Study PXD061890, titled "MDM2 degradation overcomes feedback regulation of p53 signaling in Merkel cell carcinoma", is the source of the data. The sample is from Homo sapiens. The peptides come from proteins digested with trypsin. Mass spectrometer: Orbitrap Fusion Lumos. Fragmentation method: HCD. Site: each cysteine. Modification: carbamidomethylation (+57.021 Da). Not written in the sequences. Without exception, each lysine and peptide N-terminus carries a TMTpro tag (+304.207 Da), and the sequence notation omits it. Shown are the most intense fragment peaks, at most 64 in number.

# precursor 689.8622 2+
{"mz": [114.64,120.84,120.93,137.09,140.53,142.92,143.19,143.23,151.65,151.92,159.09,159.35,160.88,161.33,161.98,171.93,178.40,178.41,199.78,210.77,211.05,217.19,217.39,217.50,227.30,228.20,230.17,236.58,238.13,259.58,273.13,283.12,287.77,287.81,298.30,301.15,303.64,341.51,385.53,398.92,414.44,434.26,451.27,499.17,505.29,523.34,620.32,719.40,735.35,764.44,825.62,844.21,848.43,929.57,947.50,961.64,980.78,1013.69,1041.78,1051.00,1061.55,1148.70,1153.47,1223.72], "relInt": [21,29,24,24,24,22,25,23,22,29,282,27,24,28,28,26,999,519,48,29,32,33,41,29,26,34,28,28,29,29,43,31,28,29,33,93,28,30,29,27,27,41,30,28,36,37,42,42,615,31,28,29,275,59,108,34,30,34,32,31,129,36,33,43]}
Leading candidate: EADDIVNWL
How sure: confident, 99%
Modified residues: only the fixed ones | Formula: C56[13C]7H96N12[15N]2O20
Fragment matches:
434.26: b1
505.29: b2
620.32: b3
735.35: b4
848.43: b5
947.50: b6
1061.55: b7
159.09: Imm-W